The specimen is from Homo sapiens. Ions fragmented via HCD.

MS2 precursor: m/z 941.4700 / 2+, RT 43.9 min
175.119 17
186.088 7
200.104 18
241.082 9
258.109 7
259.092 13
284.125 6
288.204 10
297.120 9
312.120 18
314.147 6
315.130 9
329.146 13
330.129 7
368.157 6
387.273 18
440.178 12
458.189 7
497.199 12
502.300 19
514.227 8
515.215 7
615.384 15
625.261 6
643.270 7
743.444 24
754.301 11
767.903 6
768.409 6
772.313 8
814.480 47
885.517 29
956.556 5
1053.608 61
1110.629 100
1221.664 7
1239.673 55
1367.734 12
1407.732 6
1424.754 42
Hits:
- EEAQGQEGPAAAQLDVLR 0.99
Modified residues: none; Formula: C78H128N24O30; Calculated mass: 1880.9228 Da; Share of listed intensity explained: 98%; Bonds covered: 16 of 17; Measured neutral mass: 1880.925 Da; Order not shown by the fragments: none
Marked peaks:
mz,ion
175.119,y1
186.088,int. QG
200.104,int. AQ
241.082,b2-18
258.109,int. QE
259.092,b2
284.125,int. EGP
288.204,y2
297.120,int. GQE-18
312.120,b3-18
314.147,int. QGQ
315.130,int. GQE
329.146,int. EAQ
330.129,b3
387.273,y3
440.178,b4-18
458.189,b4
497.199,b5-18
502.300,y4
515.215,b5
615.384,y5
625.261,b6-18
643.270,b6
743.444,y6
754.301,b7-18
767.903,y15-18^2
768.409,y15-18^2 13C
772.313,b7
814.480,y7
885.517,y8
956.556,y9
1053.608,y10
1110.629,y11
1221.664,y12-18
1239.673,y12
1367.734,y13
1407.732,y14-17
1424.754,y14